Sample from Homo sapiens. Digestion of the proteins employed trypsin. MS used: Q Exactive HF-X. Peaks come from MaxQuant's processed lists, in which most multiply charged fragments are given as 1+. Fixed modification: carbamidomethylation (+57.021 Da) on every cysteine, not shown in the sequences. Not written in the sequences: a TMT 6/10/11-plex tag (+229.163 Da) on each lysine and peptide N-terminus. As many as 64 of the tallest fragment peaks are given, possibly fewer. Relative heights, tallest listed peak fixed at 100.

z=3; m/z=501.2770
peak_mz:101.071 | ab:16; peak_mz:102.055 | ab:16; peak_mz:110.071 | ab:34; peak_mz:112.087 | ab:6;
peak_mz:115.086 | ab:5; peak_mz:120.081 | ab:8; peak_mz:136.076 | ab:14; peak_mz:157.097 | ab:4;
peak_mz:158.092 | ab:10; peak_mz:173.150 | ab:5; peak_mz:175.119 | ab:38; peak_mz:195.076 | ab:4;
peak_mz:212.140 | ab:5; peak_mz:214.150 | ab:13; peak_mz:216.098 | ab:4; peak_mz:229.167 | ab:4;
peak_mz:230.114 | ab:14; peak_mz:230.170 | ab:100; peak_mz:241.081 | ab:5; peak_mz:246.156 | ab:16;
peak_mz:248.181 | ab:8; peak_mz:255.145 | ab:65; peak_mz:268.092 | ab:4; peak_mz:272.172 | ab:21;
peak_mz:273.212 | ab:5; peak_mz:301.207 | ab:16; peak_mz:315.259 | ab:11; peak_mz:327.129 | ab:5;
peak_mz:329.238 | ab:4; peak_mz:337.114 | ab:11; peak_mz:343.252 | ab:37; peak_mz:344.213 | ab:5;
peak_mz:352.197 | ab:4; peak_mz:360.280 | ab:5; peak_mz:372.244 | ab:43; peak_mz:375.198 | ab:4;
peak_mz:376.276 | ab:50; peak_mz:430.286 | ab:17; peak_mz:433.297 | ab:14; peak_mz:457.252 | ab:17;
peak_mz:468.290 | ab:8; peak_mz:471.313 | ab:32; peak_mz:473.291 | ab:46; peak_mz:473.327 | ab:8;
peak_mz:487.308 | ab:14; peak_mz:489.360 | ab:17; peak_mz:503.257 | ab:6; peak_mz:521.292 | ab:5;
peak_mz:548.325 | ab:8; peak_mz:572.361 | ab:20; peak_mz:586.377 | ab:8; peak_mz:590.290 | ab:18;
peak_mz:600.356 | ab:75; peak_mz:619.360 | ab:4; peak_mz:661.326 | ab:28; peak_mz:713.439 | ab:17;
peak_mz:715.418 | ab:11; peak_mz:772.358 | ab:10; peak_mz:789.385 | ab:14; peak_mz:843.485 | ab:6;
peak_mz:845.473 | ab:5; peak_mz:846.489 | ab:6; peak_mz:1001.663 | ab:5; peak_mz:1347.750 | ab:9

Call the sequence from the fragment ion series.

For the precursor at m/z 501.2770 in charge state 3+, the neutral mass is 1500.809 Da.

Take water plus a proton (19.018) as the start and read the y series from the C-terminus:
y1 175.119: +156.101 = R
y2 246.156: +71.037 = A
y3 375.198: +129.042 = E
y4 503.257: +128.059 = Q
y5 590.290: +87.033 = S
y6 661.326: +71.036 = A
y7 789.385: +128.059 = Q
What is left from the last y ion to MH+: 712.43 = residues left unassigned

The b series goes from the N-terminus, and its starting value is a proton (1.007):
b1 343.252: +342.245 = L/I with the terminal +229.16
b2 471.313: +128.061 = Q
b3 600.356: +129.043 = E
b4 713.439: +113.083 = L/I

Sequence matched: IQELQASQEAR (theoretical mass 1500.810 Da). Telling L from I takes more than these masses.

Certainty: 99%
Interpreted peaks:
m/z 175.12: y1
m/z 246.16: y2
m/z 375.20: y3
m/z 503.26: y4
m/z 590.29: y5
m/z 661.33: y6
m/z 789.39: y7
m/z 343.25: b1
m/z 471.31: b2
m/z 600.36: b3
m/z 713.44: b4
m/z 158.09: y1-NH3
m/z 772.36: y7-NH3
m/z 315.26: a1
m/z 572.36: a3
m/z 101.07: Imm-Q
m/z 102.06: Imm-E
m/z 112.09: Imm-R-NH3
m/z 230.17: cleaved tag